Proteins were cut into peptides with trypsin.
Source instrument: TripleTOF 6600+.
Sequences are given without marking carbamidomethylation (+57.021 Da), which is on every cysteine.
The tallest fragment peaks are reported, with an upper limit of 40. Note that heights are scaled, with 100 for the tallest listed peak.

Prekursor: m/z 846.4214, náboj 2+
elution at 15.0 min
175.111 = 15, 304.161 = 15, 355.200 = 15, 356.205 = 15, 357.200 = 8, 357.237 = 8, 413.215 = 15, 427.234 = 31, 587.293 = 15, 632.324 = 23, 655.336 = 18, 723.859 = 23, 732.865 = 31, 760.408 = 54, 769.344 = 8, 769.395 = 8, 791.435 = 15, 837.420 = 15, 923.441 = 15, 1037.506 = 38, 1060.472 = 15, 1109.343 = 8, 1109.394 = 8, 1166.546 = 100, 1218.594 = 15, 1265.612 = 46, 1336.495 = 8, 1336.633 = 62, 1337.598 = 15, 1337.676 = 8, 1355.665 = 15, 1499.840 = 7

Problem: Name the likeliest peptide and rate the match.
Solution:
* LNQAVENYQSLQER | 99%

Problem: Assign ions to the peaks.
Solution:
m/z 304.161: y2
m/z 413.215: internal NQAV
m/z 427.234: b4
m/z 632.324: y5
m/z 655.336: b6
m/z 723.859: y12-H2O^2
m/z 732.865: y12^2
m/z 760.408: y6
m/z 769.395: b7
m/z 837.420: precursor-H2O^2
m/z 923.441: y7
m/z 1037.506: y8
m/z 1166.546: y9
m/z 1265.612: y10
m/z 1336.633: y11